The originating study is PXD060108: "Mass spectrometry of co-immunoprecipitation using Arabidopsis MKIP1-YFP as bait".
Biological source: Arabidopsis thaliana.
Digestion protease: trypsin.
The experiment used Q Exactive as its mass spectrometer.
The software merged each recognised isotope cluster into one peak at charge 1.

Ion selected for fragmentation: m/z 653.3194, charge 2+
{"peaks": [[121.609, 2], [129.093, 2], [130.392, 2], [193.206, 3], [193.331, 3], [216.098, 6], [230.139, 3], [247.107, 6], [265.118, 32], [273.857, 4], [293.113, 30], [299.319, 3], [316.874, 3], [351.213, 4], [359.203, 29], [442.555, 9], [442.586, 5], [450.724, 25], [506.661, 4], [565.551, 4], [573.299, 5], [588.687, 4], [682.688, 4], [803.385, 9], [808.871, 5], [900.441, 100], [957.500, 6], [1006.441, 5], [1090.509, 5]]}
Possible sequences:
#1 EYLPTEVDPSR | 0.99
Chemical formula: C57H88N14O21
Error: -0.5 ppm
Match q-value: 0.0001
Observed mass: 1304.624 Da
Labelled peaks:
265.118 a2
293.113 b2
359.203 y3
450.724 y8^2
573.299 y5
803.385 y7
900.441 y8